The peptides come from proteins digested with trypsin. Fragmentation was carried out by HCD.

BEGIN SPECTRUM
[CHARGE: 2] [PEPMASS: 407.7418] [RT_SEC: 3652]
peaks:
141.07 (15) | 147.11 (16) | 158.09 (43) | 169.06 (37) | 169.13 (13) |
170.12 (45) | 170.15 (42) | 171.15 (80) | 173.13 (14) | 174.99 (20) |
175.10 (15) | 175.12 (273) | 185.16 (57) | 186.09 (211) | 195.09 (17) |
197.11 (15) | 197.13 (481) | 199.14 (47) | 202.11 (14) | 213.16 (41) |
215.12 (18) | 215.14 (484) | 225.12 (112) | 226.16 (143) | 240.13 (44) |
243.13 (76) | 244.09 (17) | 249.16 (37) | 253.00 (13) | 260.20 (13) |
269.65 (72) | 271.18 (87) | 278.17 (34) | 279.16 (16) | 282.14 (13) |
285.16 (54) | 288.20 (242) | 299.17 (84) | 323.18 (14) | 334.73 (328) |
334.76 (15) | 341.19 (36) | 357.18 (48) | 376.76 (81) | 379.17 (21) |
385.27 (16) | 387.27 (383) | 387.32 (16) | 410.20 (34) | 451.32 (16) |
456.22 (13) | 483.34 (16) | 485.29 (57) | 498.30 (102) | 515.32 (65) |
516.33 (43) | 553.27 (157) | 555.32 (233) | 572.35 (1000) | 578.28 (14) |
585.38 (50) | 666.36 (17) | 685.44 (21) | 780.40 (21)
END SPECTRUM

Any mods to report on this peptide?
No, none to report.

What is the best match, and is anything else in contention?
1) EIGQVLR: firm

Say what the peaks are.
| m/z | ion |
|---|---|
| 175.12 | y1+ +R |
| 288.20 | y2+ +L |
| 387.27 | y3+ +V |
| 515.32 | y4+ +Q |
| 572.35 | y5+ +G |
| 685.44 | y6+ +I |
| 243.13 | b2+ +EI |
| 158.09 | y1-NH3+ |
| 271.18 | y2-NH3+ |
| 498.30 | y4-NH3+ |
| 555.32 | y5-NH3+ |
| 278.17 | y5-NH3++ |
| 225.12 | b2-H2O+ |
| 282.14 | b3-H2O+ |
| 410.20 | b4-H2O+ |
| 215.14 | a2+ |
| 185.16 | int VL-CO |
| 186.09 | int GQ |
| 213.16 | int VL |
| 285.16 | int GQV |
| 299.17 | int IGQ |
Probably mixed in: VVIENLPDGHK/3 at m/z 407.56, with y1+ 147.11, b2+ 199.14, y3+ 341.19, y4+ 456.22, y5+ 553.27, y6+ 666.36, y7+ 780.40